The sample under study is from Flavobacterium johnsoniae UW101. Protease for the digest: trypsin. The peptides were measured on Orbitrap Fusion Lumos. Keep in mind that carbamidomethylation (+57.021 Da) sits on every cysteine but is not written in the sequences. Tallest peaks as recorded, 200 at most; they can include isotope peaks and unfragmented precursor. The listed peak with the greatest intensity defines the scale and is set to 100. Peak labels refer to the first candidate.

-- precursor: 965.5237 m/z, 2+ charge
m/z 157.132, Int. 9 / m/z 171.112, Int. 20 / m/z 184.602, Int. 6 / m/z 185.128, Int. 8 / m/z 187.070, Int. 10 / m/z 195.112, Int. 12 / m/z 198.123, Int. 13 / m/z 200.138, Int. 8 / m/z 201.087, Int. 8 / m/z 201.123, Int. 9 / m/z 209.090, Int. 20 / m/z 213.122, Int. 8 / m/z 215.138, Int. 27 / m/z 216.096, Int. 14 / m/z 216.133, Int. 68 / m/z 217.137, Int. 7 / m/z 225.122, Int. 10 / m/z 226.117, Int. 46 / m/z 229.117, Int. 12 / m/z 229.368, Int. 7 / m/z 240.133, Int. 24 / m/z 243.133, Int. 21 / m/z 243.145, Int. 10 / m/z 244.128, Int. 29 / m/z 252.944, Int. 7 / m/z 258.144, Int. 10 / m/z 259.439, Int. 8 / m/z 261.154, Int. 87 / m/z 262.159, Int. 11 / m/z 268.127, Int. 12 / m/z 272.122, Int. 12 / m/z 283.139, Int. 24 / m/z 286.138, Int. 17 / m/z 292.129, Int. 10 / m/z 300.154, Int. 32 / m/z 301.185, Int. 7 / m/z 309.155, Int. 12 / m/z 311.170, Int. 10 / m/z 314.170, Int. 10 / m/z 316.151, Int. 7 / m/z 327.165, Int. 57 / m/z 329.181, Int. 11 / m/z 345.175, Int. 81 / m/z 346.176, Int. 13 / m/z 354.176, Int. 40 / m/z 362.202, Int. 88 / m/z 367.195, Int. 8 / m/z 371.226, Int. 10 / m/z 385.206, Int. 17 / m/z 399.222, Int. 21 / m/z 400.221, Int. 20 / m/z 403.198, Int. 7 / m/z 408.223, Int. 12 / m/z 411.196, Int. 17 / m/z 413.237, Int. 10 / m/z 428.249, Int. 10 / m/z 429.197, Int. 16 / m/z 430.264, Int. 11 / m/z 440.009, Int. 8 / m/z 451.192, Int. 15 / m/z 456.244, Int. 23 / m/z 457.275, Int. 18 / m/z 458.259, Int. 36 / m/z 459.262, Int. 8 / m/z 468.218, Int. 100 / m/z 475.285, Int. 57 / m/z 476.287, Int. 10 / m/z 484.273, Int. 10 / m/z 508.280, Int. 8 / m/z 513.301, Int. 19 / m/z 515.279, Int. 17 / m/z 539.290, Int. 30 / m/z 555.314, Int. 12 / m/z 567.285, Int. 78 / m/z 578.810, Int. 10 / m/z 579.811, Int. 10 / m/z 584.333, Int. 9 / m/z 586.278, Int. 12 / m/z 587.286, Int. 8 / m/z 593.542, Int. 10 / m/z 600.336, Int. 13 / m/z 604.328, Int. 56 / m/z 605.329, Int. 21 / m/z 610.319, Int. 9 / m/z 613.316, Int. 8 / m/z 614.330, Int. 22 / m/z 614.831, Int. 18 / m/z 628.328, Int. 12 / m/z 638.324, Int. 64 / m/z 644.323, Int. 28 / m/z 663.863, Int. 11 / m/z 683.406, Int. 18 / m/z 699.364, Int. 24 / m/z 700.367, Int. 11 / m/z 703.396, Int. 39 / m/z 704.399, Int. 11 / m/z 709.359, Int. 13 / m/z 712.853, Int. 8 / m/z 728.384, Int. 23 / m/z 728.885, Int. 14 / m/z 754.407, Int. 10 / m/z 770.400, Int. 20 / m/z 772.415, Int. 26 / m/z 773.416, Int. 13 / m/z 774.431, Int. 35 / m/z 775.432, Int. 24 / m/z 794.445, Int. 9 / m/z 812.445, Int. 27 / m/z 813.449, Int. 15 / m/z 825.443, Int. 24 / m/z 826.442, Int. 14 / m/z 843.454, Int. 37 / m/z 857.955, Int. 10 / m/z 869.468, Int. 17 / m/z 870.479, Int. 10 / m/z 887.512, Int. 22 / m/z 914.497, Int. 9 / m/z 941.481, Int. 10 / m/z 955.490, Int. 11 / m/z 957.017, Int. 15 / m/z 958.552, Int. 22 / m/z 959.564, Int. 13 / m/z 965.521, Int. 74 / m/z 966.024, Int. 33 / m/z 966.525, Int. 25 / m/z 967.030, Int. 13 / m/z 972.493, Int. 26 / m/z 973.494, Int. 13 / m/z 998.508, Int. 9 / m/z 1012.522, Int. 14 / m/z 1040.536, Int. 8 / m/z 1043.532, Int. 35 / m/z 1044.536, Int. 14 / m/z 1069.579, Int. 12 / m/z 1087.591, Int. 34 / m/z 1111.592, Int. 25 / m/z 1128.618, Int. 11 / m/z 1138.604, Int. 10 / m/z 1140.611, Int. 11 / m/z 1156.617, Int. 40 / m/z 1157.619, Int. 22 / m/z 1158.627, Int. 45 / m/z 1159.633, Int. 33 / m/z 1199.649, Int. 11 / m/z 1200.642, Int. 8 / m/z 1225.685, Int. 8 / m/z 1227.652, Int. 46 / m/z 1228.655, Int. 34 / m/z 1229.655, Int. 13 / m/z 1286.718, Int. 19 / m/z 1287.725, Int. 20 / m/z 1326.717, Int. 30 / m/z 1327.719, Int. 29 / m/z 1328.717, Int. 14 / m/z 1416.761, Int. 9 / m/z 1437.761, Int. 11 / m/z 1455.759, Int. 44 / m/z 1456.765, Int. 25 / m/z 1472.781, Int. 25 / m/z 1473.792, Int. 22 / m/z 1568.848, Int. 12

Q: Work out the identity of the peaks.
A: 261.154 = y2, 362.202 = y3, 475.285 = y4, 604.328 = y5, 703.396 = y6, 774.431 = y7, 887.512 = y8, 958.552 = y9, 1087.591 = y10, 1158.627 = y11, 1286.718 = y12, 1472.781 = y14, 857.955 = y16^2+, 216.133 = b2, 345.175 = b3, 458.259 = b4, 515.279 = b5, 644.323 = b6, 772.415 = b7, 843.454 = b8, 972.493 = b9, 1043.532 = b10, 1156.617 = b11, 578.810 = b11^2+, 1227.652 = b12, 614.330 = b12^2+, 1326.717 = b13, 663.863 = b13^2+, 1455.759 = b14, 728.384 = b14^2+, 1568.848 = b15, 243.145 = y2-H2O, 244.128 = y2-NH3, 457.275 = y4-H2O, 1069.579 = y10-H2O, 1140.611 = y11-H2O, 198.123 = b2-H2O, 327.165 = b3-H2O, 754.407 = b7-H2O, 825.443 = b8-H2O, 1138.604 = b11-H2O, 1437.761 = b14-H2O, 430.264 = a4, 1128.618 = a11, 1199.649 = a12, 957.017 = precursor-NH3^2+, 965.521 = precursor^2+, 157.132 = internal AL-CO, 171.112 = internal LG, 185.128 = internal AL, 187.070 = internal GE, 200.138 = internal KA, 201.087 = internal AE, 201.123 = internal VE-CO, 215.138 = internal LT, 216.096 = internal TN, 225.122 = internal EL-H2O, 229.117 = internal VE, 240.133 = internal KE-H2O, 243.133 = internal EL, 258.144 = internal KE, 272.122 = internal AEA, 300.154 = internal ELG, 311.170 = internal EKA-H2O, 314.170 = internal EAL, 329.181 = internal EKA, 371.226 = internal KEL, 385.206 = internal AEAL, 413.237 = internal LAVE, 428.249 = internal KELG, 429.197 = internal ELGE, 217.137 = b2 M+1, 262.159 = y2 M+1, 346.176 = b3 M+1, 459.262 = b4 M+1, 476.287 = y4 M+1, 605.329 = y5 M+1, 614.831 = b12^2+ M+1, 704.399 = y6 M+1, 728.885 = b14^2+ M+1, 773.416 = b7 M+1, 775.432 = y7 M+1, 826.442 = b8-H2O M+1, 959.564 = y9 M+1, 966.024 = precursor^2+ M+1, 966.525 = precursor^2+ M+2, 967.030 = precursor^2+ M+3, 973.494 = b9 M+1, 1044.536 = b10 M+1, 1157.619 = b11 M+1, 1159.633 = y11 M+1, 1200.642 = a12 M+1, 1228.655 = b12 M+1, 1229.655 = b12 M+2, 1287.725 = y12 M+1, 1327.719 = b13 M+1, 1328.717 = b13 M+2, 1456.765 = b14 M+1, 1473.792 = y14 M+1

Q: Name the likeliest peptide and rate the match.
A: SKELGEKAEALAVELTNK
Probability: 99%

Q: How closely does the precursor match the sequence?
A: Using the theoretical m/z of 965.5282, one obtains an error of -4.7 ppm.

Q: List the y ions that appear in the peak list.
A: y2, y3, y4, y5, y6, y7, y8, y9, y10, y11, y12, y14 and y16.